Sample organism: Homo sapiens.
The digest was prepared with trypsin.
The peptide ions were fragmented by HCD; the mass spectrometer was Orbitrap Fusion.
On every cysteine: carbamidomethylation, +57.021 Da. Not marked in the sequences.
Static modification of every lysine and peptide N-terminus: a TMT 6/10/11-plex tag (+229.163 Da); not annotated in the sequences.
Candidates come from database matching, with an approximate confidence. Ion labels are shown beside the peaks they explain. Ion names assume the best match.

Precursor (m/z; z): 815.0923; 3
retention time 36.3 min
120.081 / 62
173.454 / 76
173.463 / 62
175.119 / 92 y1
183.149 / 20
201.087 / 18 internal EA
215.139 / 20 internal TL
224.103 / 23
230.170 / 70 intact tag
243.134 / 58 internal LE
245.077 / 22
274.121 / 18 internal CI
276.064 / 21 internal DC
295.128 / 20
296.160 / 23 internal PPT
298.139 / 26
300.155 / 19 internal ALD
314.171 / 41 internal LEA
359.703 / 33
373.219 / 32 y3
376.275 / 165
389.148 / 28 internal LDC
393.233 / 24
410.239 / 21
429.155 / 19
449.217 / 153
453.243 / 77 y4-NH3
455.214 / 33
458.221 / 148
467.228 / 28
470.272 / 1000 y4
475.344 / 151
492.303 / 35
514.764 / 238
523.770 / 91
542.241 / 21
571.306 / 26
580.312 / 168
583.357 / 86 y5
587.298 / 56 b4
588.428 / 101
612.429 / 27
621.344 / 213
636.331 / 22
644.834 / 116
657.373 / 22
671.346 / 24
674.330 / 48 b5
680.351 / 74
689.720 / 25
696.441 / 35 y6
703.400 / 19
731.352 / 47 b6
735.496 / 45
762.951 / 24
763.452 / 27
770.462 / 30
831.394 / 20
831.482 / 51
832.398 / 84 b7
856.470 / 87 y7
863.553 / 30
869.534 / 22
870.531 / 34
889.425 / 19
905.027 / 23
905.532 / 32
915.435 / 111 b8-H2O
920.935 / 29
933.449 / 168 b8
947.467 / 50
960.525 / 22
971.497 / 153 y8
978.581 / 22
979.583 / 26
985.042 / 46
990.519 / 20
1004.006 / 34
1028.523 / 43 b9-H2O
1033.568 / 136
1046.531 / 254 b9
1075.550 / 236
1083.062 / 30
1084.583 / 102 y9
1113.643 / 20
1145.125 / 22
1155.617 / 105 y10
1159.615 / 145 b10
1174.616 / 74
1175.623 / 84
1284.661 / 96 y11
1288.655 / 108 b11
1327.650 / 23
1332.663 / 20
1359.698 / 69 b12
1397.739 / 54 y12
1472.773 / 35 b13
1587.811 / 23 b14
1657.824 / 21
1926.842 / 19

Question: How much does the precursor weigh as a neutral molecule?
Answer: 2442.255 Da, calculated as (m/z − 1.00728) × 3.

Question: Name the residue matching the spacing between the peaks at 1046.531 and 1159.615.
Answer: The distance between the peaks is 113.084, which fits the residue mass of leucine or isoleucine (L/I), 113.084.

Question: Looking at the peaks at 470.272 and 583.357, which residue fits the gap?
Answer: The step is 113.085; leucine or isoleucine (L/I) has residue mass 113.084 and matches it.

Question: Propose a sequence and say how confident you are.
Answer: DGNASGTTLLEALDCILPPTR
Conf.: 0.99
Runners-up: none found

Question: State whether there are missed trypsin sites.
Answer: Zero.

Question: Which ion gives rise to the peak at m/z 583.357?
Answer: The annotation at m/z 583.357 is y5, which stands for the last 5 residues (LPPTR), charge 1+.